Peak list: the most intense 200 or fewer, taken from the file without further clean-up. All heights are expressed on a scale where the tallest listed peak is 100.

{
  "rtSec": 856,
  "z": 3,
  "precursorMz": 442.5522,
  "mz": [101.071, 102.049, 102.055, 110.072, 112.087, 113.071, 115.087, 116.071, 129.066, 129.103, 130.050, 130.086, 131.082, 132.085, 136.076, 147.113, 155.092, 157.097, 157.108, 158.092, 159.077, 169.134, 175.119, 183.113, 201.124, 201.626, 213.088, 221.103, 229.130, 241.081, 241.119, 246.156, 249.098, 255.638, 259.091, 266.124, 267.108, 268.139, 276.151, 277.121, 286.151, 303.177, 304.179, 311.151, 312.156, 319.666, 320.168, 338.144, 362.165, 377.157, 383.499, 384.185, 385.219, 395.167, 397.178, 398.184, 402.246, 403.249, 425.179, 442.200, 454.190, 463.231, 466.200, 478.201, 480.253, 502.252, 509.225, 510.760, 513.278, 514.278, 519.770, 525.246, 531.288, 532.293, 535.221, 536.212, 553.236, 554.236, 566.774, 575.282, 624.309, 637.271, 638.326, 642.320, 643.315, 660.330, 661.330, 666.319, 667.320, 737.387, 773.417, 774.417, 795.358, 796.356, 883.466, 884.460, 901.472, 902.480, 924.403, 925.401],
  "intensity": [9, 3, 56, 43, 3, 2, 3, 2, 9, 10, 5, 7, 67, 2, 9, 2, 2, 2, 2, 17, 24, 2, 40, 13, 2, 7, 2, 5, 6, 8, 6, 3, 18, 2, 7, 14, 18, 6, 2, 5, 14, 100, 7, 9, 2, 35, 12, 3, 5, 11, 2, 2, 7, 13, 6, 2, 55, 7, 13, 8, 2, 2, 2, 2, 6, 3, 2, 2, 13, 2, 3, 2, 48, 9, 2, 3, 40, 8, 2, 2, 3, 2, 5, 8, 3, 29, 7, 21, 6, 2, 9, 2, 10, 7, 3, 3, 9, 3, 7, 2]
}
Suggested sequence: SAEHQIEEVGAR
Estimated probability: 0.99
Theoretical neutral mass: 1324.6371 Da
Precursor mass error: -1.8 ppm
Bonds covered: 10 of 11
Protein: Ketol-acid reductoisomerase (NADP(+)) (ilvC, B8GXW2)
Observed mass: 1324.635 Da
Residues whose order the peaks leave open: S1-A2
Labelled peaks: y1 = 175.119, y2 = 246.156, y3 = 303.177, y4 = 402.246, y4^2 = 201.626, y5 = 531.288, y6 = 660.330, y7 = 773.417, y8 = 901.472, y9^2 = 519.770, b2 = 159.077, b4 = 425.179, b5 = 553.236, b5^2 = 277.121, b6 = 666.319, b7 = 795.358, b8 = 924.403, y1-H2O = 157.108, y1-NH3 = 158.092, y2-NH3 = 229.130, y3-NH3 = 286.151, y4-NH3 = 385.219, y5-H2O = 513.278, y6-H2O = 642.320, y8-H2O = 883.466, y9-H2O^2 = 510.760, y10-H2O^2 = 575.282, b5-H2O = 535.221, b5-NH3 = 536.212, b8-NH3^2 = 454.190, a2 = 131.082, a6 = 638.326, GA internal = 129.066, VG-CO internal = 129.103, VG internal = 157.097, EE-H2O internal = 241.081, EH-H2O internal = 249.098, EE internal = 259.091, HQ internal = 266.124, EH internal = 267.108, AEH internal = 338.144, EHQ-H2O internal = 377.157, EHQ internal = 395.167, immonium Q = 101.071, immonium E = 102.055, immonium H = 110.072, immonium R-NH3 = 112.087, a2 iso1 = 132.085, y3 iso1 = 304.179, y4 iso1 = 403.249, y5-H2O iso1 = 514.278, y5 iso1 = 532.293, b5 iso1 = 554.236, y6 iso1 = 661.330, b6 iso1 = 667.320, y7 iso1 = 774.417, b7 iso1 = 796.356, y8 iso1 = 902.480, b8 iso1 = 925.401

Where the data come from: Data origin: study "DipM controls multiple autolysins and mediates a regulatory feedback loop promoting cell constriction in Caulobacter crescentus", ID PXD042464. The sample was prepared from Caulobacter vibrioides. Sample details: strain: NA1000 derivative; material: cells; extract: anti-FLAG co-immunoprecipitation after formaldehyde crosslinking. The digesting enzyme was trypsin. Spectra were recorded on Q Exactive Plus using HCD fragmentation.